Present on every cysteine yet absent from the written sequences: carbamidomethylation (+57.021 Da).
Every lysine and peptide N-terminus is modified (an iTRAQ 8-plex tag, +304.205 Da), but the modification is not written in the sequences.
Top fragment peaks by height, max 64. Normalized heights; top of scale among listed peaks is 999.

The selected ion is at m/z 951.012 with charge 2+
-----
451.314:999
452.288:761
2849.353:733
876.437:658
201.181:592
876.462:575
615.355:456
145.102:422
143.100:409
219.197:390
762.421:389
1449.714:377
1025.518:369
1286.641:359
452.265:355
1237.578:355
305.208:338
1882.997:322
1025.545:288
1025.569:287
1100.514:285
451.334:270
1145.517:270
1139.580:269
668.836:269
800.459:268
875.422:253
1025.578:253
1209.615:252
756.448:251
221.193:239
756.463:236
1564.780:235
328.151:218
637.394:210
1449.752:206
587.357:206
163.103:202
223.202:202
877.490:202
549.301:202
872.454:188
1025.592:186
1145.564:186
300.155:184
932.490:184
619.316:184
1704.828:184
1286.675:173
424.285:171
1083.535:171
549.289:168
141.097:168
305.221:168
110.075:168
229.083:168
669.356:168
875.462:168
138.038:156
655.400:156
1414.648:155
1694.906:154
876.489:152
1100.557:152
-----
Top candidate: FYFNPGDTGFK
Certainty: very strong, 99%
Other candidates: none
Chemical formula: C77[13C]14H129N19[15N]2O23; Calculated mass: 1899.9981 Da; Share of listed intensity explained: 29%; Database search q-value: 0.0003; Precursor neutral mass: 1900.009 Da; Residues the ladder does not order: P5-D7, G9-F10
Peak identities: 424.285 [a1], 451.314 [y1], 452.288 [b1], 587.357 [a2], 615.355 [b2], 655.400 [y3], 756.463 [y4], 762.421 [b3], 876.462 [b4], 1025.569 [y7], 1139.580 [y8], 1145.564 [b7], 1286.675 [y9], 1449.714 [y10]

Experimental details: This one is from Arachis hypogaea. The sample: run type: fraction series; material: shell; extract: high-pH reversed-phase peptide fraction; itraq channels: mixed treatment conditions. For digestion, trypsin was used. Measurements were performed with TripleTOF 5600 as the instrument.